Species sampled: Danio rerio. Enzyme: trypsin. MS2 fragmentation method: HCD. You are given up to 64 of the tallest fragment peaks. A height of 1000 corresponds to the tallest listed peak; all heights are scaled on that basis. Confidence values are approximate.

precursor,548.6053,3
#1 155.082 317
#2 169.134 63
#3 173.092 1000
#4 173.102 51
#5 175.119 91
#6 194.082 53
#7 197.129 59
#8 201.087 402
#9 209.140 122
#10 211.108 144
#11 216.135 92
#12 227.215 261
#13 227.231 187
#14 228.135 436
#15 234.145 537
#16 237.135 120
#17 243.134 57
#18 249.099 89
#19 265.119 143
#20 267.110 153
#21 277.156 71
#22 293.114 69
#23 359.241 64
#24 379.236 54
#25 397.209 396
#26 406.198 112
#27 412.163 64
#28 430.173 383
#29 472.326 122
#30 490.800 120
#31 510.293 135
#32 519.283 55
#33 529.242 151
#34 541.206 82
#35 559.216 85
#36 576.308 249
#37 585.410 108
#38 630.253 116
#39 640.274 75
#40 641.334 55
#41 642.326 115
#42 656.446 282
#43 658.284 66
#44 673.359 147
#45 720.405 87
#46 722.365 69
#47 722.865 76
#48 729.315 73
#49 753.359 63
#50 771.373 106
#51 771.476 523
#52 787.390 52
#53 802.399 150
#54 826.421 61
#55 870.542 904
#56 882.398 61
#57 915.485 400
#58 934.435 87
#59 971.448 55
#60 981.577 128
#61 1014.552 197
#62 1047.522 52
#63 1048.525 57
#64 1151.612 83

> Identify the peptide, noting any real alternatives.
AEYEHVLEYLYSK
Estimated confidence: 0.99

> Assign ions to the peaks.
234.145 -> y2, 397.209 -> y3, 510.293 -> y4, 673.359 -> y5, 802.399 -> y6, 915.485 -> y7, 1014.552 -> y8, 1151.612 -> y9, 576.308 -> y9^2, 722.365 -> y11^2, 201.087 -> b2, 630.253 -> b5, 729.315 -> b6, 971.448 -> b8, 216.135 -> y2-H2O, 173.092 -> a2, 406.198 -> int LEY, 412.163 -> int YEH-H2O, 430.173 -> int YEH, 519.283 -> int LEYL, 529.242 -> int YEHV, 559.216 -> int EYEH, 722.865 -> y11^2 13C
Likely also present: VQVDAILALR, charge 2, m/z 549.34; its peaks: 175.119 -> y1, 228.135 -> b2, 359.241 -> y3, 472.326 -> y4, 585.410 -> y5, 656.446 -> y6, 771.476 -> y7, 870.542 -> y8